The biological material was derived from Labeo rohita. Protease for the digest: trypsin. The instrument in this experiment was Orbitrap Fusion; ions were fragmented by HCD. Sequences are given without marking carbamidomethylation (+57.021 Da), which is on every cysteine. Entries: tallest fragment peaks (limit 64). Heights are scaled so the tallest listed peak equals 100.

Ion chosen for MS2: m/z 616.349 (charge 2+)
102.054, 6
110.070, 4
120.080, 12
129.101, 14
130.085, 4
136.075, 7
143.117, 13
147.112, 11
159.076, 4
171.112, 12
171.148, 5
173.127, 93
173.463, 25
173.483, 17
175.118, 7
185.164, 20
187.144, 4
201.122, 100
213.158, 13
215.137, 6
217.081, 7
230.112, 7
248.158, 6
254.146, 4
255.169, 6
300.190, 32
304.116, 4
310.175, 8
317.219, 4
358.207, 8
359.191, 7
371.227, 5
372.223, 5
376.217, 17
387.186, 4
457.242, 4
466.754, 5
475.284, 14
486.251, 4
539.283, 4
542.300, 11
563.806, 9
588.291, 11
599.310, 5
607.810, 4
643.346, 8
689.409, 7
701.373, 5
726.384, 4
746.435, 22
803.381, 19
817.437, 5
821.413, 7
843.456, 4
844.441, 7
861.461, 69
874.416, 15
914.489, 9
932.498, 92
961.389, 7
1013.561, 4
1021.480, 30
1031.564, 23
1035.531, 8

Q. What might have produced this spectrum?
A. SLVAN[Deamidated]GTLVQTK
How sure: 0.99

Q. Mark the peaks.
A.
m/z 129.10: y(1)-H2O
m/z 130.09: y(1)-NH3
m/z 143.12: int VA-CO
m/z 147.11: y(1)
m/z 159.08: int GT
m/z 171.11: int VA
m/z 173.13: a(2)
m/z 185.16: int LV-CO
m/z 187.14: int TL-CO
m/z 201.12: b(2)
m/z 213.16: int LV
m/z 215.14: int TL
m/z 230.11: int QT
m/z 248.16: y(2)
m/z 300.19: b(3)
m/z 358.21: y(3)-H2O
m/z 359.19: y(3)-NH3
m/z 371.23: b(4)
m/z 376.22: y(3)
m/z 387.19: int N[Deamidated]GTL
m/z 466.75: y(9)++
m/z 475.28: y(4)
m/z 486.25: b(5)
m/z 689.41: y(6)
m/z 746.44: y(7)
m/z 843.46: y(8)-H2O
m/z 844.44: y(8)-NH3
m/z 861.46: y(8)
m/z 914.49: y(9)-H2O
m/z 932.50: y(9)
m/z 1013.56: y(10)-H2O
m/z 1031.56: y(10)